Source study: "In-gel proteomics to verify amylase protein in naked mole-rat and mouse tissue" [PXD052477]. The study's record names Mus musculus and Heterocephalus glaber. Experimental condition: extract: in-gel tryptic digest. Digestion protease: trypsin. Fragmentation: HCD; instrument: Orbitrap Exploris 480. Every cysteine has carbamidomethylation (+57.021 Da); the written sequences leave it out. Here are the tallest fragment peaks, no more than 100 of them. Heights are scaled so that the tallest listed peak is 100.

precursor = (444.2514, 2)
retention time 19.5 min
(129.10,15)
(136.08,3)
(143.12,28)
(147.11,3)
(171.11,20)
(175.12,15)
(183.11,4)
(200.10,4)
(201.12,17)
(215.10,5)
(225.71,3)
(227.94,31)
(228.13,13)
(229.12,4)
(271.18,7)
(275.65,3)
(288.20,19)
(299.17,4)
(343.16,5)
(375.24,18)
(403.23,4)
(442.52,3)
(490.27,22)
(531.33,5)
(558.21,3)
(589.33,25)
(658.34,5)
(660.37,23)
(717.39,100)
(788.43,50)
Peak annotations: {"y1 +R": 175.12, "y3 +VT": 375.24, "y4 +D": 490.27, "y5 +V": 589.33, "y6 +A": 660.37, "y7 +G": 717.39, "y8 +A": 788.43, "b2 +VA": 171.11, "b3 +G": 228.13, "b4 +A": 299.17, "a2": 143.12, "a4": 271.18, "internal VT-H2O": 183.11, "internal AGA": 200.10, "internal VT": 201.12, "internal VD": 215.10, "internal GAVD": 343.16}
Sequences that fit: {"VAGAVDVTR": "secure"}
PTMs: none; Elemental formula: C37H66N12O13; Share of listed intensity explained: 78%